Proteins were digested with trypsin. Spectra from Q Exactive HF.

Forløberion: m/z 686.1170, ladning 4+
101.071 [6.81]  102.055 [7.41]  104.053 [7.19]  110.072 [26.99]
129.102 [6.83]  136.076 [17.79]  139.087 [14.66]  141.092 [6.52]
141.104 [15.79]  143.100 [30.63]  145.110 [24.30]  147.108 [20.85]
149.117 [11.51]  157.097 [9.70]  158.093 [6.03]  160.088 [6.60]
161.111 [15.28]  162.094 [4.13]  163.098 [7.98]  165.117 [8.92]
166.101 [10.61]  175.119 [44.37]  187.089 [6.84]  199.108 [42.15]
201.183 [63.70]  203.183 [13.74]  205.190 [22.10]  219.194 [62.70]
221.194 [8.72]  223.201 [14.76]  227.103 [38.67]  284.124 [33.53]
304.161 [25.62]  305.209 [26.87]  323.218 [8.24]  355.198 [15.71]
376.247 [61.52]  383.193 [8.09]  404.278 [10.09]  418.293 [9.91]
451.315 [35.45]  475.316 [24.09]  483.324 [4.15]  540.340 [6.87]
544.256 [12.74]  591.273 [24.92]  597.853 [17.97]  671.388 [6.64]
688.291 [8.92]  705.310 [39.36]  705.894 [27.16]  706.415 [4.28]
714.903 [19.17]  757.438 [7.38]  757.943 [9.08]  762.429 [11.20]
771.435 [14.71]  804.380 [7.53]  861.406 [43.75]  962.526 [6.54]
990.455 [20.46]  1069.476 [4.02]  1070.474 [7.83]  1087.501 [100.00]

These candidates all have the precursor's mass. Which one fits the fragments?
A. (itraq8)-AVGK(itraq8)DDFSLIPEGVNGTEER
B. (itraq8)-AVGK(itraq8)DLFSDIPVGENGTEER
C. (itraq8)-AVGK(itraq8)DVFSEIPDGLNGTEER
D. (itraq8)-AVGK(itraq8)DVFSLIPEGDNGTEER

A. Matches (b and y ions) = 16 for A, 11 for B, 12 for C and 7 for D.

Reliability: 99%
Annotated peaks: {"102.055": "imm. E", "129.102": "VG-CO internal", "157.097": "VG internal", "158.093": "y_1-NH3", "175.119": "y_1", "199.108": "PE-CO internal", "227.103": "PE internal", "284.124": "PEG internal", "304.161": "y_2", "376.247": "b_1", "383.193": "PEGV internal", "475.316": "b_2", "540.340": "b_5++", "544.256": "y_10++", "591.273": "y_5", "597.853": "b_6++", "671.388": "b_7++", "688.291": "y_6-NH3", "705.310": "y_6", "705.894": "b_8-H2O++", "714.903": "b_8++", "762.429": "b_9-H2O++", "771.435": "b_9++", "804.380": "y_7", "861.406": "y_8", "990.455": "y_9", "1069.476": "y_10-H2O", "1070.474": "y_10-NH3", "1087.501": "y_10"}